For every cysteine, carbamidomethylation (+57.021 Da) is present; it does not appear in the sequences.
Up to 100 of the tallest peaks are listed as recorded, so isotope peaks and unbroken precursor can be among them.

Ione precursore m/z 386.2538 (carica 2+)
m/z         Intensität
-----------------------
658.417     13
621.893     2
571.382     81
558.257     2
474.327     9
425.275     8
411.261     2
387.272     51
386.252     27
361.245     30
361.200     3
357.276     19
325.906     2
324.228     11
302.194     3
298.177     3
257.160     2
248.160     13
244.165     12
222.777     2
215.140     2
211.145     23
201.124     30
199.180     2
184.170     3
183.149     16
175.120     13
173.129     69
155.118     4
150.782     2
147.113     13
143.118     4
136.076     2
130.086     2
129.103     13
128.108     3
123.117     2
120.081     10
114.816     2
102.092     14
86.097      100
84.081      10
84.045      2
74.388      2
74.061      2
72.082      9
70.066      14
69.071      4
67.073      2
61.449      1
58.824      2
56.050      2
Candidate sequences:
- ISPILTK 0.99
Elemental formula: C36H66N8O10
Monoisotopic mass: 770.4902 Da
Explained intensity: 73%
Bonds covered: 6 of 6
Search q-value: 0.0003
Taxon: Verticillium dahliae
Order taken from the database: none
Ions assigned:
* 147.113 = y1
* 248.160 = y2
* 361.245 = y3
* 474.327 = y4
* 571.382 = y5
* 658.417 = y6
* 201.124 = b2
* 298.177 = b3
* 411.261 = b4
* 129.103 = y1-H2O
* 130.086 = y1-NH3
* 173.129 = a2
* 386.252 = p++
* 183.149 = int PI-CO
* 211.145 = int PI
* 215.140 = int LT
* 324.228 = int PIL
* 425.275 = int PILT
* 70.066 = imm P
* 74.061 = imm T
* 84.081 = imm K-NH3
* 86.097 = imm L/I

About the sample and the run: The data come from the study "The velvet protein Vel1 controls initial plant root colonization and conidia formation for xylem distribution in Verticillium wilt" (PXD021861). Organism of origin: Verticillium dahliae JR2. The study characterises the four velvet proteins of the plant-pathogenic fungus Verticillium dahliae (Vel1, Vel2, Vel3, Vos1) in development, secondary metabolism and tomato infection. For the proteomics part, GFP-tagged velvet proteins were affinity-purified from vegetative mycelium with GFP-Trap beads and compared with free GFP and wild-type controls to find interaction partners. The sample: strain: JR2; material: mycelium; medium: potato dextrose medium; time: 72 h growth; extract: GFP-Trap affinity pull-down. The enzyme used for digestion was trypsin. The mass spectrometer used for acquisition was Q Exactive HF. Where isotope peaks gave a fragment's charge, it was converted to its singly charged m/z.